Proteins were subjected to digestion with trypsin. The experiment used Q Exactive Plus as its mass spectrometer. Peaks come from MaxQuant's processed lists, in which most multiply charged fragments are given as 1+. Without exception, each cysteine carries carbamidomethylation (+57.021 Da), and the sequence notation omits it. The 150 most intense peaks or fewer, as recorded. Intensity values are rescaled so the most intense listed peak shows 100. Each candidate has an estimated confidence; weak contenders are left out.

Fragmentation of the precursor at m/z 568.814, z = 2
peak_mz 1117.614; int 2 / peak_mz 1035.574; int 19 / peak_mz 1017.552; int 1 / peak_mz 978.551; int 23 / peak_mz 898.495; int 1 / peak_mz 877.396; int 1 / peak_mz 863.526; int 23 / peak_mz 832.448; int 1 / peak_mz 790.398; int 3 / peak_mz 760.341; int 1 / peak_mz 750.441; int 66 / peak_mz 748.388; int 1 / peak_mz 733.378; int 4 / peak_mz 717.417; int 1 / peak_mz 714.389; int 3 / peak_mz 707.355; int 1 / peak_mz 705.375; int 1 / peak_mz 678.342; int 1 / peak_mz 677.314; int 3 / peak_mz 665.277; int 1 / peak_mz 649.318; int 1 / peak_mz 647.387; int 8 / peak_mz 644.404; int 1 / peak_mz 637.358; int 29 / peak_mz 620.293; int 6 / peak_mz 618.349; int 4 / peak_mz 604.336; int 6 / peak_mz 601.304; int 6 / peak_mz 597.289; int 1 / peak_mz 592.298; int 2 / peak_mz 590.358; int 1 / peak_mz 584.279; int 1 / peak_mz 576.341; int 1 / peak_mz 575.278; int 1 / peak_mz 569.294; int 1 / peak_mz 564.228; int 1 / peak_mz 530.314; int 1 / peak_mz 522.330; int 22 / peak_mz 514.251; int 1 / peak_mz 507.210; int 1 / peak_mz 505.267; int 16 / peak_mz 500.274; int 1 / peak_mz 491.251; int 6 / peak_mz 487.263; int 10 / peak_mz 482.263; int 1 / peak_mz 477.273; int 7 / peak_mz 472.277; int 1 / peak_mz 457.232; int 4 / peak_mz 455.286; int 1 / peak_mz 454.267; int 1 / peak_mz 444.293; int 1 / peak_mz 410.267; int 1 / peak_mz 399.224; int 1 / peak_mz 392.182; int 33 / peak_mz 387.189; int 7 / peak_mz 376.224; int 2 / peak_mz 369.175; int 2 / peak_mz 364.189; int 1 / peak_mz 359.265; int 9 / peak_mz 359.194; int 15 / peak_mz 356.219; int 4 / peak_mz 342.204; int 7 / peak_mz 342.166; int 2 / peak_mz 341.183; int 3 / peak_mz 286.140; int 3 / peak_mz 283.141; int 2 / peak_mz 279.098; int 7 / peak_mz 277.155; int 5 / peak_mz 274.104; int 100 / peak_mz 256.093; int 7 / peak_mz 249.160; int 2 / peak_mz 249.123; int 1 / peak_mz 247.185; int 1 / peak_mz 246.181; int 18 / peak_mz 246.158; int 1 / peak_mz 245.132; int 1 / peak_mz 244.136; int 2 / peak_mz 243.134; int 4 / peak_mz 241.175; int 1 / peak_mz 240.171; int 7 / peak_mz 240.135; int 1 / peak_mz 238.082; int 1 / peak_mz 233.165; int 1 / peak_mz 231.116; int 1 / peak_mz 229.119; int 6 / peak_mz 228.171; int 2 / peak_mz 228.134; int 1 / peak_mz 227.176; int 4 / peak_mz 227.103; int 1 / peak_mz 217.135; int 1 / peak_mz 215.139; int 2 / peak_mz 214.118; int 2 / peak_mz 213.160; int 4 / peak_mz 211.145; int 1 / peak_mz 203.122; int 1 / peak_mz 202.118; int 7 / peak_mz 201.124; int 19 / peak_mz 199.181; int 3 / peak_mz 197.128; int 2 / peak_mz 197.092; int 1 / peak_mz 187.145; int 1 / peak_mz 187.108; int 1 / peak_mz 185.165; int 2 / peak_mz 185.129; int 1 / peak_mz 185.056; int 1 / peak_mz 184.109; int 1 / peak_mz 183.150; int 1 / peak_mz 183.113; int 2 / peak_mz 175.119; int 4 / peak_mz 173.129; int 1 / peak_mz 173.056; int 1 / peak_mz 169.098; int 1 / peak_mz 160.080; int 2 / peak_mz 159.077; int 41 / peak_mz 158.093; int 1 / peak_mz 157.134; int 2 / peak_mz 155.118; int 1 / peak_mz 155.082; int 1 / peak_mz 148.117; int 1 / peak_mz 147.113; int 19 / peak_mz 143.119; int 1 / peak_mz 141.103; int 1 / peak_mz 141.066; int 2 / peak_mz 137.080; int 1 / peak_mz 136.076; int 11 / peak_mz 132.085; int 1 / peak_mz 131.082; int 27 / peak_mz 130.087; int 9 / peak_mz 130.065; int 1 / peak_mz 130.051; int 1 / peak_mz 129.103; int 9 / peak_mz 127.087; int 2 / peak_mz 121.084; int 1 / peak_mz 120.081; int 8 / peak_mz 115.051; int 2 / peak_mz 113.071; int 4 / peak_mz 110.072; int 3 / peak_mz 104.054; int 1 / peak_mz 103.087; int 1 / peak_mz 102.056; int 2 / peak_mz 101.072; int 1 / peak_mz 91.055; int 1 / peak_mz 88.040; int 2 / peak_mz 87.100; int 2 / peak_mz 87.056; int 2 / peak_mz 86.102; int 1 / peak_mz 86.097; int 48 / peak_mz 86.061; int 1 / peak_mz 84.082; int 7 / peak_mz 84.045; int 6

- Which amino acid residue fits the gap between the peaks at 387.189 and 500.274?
  The spacing comes out at 113.085. That corresponds to leucine or isoleucine (L/I), residue mass 113.084.

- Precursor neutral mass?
  Evaluating 2 × (m/z − 1.00728) gives 1135.613 Da.

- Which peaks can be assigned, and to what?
  84.082 → imm K-17
86.097 → imm L/I
87.100 → imm L/I iso1
88.040 → imm D
129.103 → y1-18
130.087 → y1-17
131.082 → a2
132.085 → a2 iso1
136.076 → imm Y
137.080 → imm Y iso1
141.066 → b2-18
147.113 → y1
148.117 → y1 iso1
159.077 → b2
160.080 → b2 iso1
173.056 → int. GD
185.165 → int. LV-28
199.181 → int. IL-28
201.124 → int. DI-28
213.160 → int. LV
227.176 → int. IL
228.171 → y2-18
229.119 → int. DI
246.181 → y2
247.185 → y2 iso1
249.160 → int. YL-28
256.093 → b3-18
274.104 → b3
277.155 → int. YL
279.098 → int. DY
286.140 → int. GDI
342.204 → int. DIL
359.194 → a4
359.265 → y3
369.175 → b4-18
376.224 → int. YLV
387.189 → b4
392.182 → int. LDY
399.224 → int. GDIL
457.232 → int. DILD
472.277 → a5
482.263 → b5-18
491.251 → int. DYLV
500.274 → b5
505.267 → int. ILDY
522.330 → y4
597.289 → b6-18
637.358 → y5
750.441 → y6
863.526 → y7
978.551 → y8
1035.574 → y9

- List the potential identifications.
  TGDILDYLVK
Reliability: very strong, 99%
Runners-up: none in contention

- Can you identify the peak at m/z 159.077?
  m/z: 159.077 | Ion: b2 | Description: the first 2 residues (TG), charge 1+

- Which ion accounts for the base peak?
  m/z 274.104 corresponds to b3, i.e. the first 3 residues (TGD), charge 1+.